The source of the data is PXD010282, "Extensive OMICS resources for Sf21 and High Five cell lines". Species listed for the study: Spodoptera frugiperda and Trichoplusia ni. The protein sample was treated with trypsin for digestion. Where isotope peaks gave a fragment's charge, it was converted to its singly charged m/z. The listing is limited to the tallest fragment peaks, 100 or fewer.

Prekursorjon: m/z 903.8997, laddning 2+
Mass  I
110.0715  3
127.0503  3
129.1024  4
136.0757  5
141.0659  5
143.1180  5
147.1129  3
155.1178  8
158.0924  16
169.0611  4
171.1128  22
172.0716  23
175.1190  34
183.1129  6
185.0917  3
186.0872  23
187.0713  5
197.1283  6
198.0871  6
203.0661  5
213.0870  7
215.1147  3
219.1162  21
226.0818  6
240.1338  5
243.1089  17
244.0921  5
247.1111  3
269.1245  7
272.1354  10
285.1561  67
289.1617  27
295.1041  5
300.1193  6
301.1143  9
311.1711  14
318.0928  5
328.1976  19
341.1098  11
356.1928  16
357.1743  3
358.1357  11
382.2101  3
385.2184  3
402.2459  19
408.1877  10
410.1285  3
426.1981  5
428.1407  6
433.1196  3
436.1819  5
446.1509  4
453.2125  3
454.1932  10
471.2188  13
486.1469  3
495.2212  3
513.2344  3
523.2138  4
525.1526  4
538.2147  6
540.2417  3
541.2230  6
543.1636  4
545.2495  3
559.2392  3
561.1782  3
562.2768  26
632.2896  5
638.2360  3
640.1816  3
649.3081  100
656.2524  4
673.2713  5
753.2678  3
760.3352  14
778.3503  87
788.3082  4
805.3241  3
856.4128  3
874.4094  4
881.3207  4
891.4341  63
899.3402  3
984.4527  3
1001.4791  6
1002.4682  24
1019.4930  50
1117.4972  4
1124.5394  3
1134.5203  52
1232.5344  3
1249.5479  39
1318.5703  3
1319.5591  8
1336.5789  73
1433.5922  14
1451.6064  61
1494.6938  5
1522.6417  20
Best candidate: LGNADSDDQLESC[+57.0215]LNR
Estimated probability: 99%
PTMs: carbamidomethylation on C13 | Chemical formula: C70H115N23O31S | Calculated monoisotopic mass: 1805.7850 Da | Precursor mass error: -0.1 ppm | Matched intensity: 81% | Backbone bonds with an ion: 14 of 15 | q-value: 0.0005 | Neutral mass: 1805.785 Da | Stretches of unproven order: L1-G2
Fragment annotation: 143.1180: a2 | 158.0924: y1-NH3 | 171.1128: b2 | 172.0716: int. GN | 175.1190: y1 | 186.0872: int. NA | 187.0713: int. AD | 203.0661: int. DS | 243.1089: int. GNA | 244.0921: int. DQ | 272.1354: y2-NH3 | 285.1561: b3 | 289.1617: y2 | 301.1143: int. NAD | 318.0928: int. DSD | 328.1976: a4 | 356.1928: b4 | 357.1743: int. DQL | 358.1357: int. GNAD | 385.2184: y3-NH3 | 402.2459: y3 | 433.1196: int. DSDD | 446.1509: int. SDDQ | 453.2125: b5-H2O | 454.1932: b5-NH3 | 471.2188: b5 | 540.2417: b6-H2O | 541.2230: b6-NH3 | 545.2495: y4-NH3 | 562.2768: y4 | 649.3081: y5 | 656.2524: b7-NH3 | 760.3352: y6-H2O | 778.3503: y6 | 788.3082: b8 | 874.4094: y7-NH3 | 891.4341: y7 | 899.3402: b9-NH3 | 1001.4791: y8-H2O | 1002.4682: y8-NH3 | 1019.4930: y8 | 1117.4972: y9-NH3 | 1134.5203: y9 | 1249.5479: y10 | 1318.5703: y11-H2O | 1319.5591: y11-NH3 | 1336.5789: y11 | 1433.5922: y12-H2O | 1451.6064: y12 | 1522.6417: y13